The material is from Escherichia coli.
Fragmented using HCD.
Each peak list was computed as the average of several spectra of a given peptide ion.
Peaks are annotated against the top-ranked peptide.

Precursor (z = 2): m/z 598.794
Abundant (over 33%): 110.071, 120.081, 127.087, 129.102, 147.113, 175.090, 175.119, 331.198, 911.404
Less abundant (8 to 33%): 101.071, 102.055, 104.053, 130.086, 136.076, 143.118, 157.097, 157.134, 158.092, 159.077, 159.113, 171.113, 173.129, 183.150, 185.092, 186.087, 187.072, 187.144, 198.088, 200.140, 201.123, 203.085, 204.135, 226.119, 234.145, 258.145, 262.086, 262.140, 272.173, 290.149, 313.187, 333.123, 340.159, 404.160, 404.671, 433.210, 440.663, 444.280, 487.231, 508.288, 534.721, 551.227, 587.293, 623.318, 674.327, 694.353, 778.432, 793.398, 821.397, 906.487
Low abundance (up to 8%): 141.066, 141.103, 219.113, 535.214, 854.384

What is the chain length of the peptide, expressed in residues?
Length: 12 residues.

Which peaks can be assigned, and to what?
147.113	y_1 +K
234.145	y_2 +S
331.198	y_3 +P
444.280	y_4 +I
203.085	b_2 +AM
129.102	y_1-H2O
130.086	y_1-NH3
313.187	y_3-H2O
175.090	a_2
262.086	internal GGM[+15.9949]
290.149	internal AAF
333.123	internal GGM[+15.9949]A
104.053	imm. M
120.081	imm. F

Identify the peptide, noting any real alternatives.
AMGGM[+15.9949]AAFIPSK
Reliability: 95%

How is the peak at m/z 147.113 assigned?
The peak at m/z 147.113 is y_1: the last residue (K), charge 1+.